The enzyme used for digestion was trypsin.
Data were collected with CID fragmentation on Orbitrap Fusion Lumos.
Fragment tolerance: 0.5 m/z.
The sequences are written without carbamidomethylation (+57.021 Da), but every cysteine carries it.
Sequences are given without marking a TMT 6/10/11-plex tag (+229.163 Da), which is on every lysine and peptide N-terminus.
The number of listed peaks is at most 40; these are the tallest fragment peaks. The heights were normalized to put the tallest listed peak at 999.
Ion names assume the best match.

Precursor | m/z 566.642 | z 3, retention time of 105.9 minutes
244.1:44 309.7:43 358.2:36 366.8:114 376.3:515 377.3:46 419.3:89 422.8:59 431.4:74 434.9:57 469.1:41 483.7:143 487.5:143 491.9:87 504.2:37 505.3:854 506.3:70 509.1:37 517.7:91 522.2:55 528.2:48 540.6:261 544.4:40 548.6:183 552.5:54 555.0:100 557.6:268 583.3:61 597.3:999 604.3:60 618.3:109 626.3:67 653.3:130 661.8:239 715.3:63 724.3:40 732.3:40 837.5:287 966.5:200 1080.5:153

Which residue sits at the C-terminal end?
Lysine, i.e. K.

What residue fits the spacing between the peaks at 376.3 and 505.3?
Measured gap 129.0 versus residue mass 129.0: a match to glutamate (E).

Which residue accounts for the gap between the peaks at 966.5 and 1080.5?
Observed 114.0, residue mass 114.0, matched to asparagine (N).

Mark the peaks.
376.3  y1
505.3  y2
618.3  y3
309.7  y3++
732.3  y4
366.8  y4++
431.4  y5++
487.5  y6++
544.4  y7++
724.3  b4
837.5  b5
419.3  b5++
966.5  b6
483.7  b6++
1080.5  b7
540.6  b7++
597.3  b8++
661.8  b9++
715.3  y4-NH3
626.3  b4-H3PO4
434.9  b6-H3PO4++
491.9  b7-H3PO4++
548.6  b8-H3PO4++
583.3  a3
653.3  b9-H2O++ or b9-NH3++
377.3  y1 M+1
506.3  y2 M+1

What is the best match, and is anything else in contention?
VDS[+79.9663]LLENLEK (0.99)

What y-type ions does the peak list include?
y1, y2, y3, y4, y5, y6 and y7.